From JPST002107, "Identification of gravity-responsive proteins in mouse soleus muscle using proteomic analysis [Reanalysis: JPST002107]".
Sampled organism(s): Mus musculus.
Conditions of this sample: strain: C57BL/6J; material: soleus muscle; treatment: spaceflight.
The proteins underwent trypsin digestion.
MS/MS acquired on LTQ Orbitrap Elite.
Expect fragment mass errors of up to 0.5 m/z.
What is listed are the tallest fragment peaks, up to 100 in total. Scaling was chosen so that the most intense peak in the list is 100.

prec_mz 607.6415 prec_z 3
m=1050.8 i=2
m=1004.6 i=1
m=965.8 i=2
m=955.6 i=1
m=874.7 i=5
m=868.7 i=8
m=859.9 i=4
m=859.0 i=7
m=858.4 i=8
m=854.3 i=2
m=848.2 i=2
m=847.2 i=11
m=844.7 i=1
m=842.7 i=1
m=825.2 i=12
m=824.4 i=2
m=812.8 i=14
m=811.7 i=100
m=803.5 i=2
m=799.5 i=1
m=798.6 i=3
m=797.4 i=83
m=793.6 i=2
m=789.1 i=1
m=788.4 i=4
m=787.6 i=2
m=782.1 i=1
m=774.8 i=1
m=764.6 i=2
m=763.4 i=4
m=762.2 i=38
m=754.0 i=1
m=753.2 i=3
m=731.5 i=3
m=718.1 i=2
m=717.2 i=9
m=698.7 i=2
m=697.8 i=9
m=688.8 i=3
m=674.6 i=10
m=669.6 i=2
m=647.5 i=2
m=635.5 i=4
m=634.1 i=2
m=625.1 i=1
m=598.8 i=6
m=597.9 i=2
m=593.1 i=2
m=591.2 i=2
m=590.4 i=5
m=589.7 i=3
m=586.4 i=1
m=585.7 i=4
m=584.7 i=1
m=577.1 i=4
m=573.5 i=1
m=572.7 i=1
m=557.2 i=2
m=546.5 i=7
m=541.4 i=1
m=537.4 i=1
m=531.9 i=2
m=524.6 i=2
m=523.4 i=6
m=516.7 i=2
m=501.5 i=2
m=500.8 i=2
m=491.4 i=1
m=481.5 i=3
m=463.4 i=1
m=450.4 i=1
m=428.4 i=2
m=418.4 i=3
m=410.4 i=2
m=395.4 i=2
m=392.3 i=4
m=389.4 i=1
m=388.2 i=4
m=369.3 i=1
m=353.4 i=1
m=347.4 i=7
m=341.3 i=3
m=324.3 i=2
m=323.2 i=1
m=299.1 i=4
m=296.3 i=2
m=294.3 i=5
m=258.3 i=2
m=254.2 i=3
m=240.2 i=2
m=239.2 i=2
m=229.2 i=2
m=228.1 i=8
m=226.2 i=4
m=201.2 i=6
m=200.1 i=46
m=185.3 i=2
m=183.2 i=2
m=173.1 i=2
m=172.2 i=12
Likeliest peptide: [+57.0215]-AAVEQLTEEQKNEFK
Chance of being right: 80%
Peak identities: y2 294.3, y11^2 697.8, y12^2 762.2, y13^2 811.7, y14^2 847.2, b2 200.1, b3 299.1, a2 172.2